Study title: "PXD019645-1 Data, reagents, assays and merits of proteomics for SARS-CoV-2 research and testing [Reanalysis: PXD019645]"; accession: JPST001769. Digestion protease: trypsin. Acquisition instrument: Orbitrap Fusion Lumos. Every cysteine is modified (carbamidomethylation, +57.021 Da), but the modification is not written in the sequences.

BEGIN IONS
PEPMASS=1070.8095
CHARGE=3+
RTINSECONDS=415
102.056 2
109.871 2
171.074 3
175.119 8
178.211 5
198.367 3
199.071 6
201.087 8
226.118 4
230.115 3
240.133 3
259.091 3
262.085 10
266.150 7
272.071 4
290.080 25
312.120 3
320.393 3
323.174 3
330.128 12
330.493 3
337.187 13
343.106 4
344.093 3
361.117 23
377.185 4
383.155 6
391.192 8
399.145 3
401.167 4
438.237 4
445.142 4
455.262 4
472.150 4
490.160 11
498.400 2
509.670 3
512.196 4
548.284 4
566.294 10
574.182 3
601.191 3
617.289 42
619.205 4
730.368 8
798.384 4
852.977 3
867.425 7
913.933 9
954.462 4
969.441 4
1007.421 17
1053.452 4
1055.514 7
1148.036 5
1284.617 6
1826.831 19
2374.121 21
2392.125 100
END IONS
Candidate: CEAEEAEPPAATQPQTSETQTSHLPESER
Est. probability: 0.99
Mass error: +0.4 ppm
Backbone bonds with an ion: 15 of 28
Measured neutral mass: 3209.407 Da
Residues the ladder does not order: C1-E2, A6-E7, P9-Q13, P14-E18, T19-Q20, P25-E26, S27-E28
Annotated peaks: 175.119 y1 +R; 391.192 y3 +SE; 617.289 y5 +PE; 730.368 y6 +L; 867.425 y7 +H; 954.462 y8 +S; 1055.514 y9 +T; 1284.617 y11 +TQ; 1826.831 y16; 913.933 y16++; 1148.036 y21++; 2392.125 y22 +P; 290.080 b2 +CE; 361.117 b3 +A; 490.160 b4 +E; 619.205 b5 +E; 969.441 y17-NH3++; 2374.121 y22-H2O; 272.071 b2-H2O; 343.106 b3-H2O; 472.150 b4-H2O; 601.191 b5-H2O; 262.085 a2; 201.087 EA internal; 226.118 QP internal; 230.115 TQ internal; 240.133 PAA internal; 259.091 EE internal; 266.150 PPA internal; 312.120 EAE-H2O internal; 330.128 EAE internal; 337.187 PPAA internal; 401.167 AEEA internal; 438.237 PPAAT internal; 566.294 PPAATQ internal; 102.056 imm. E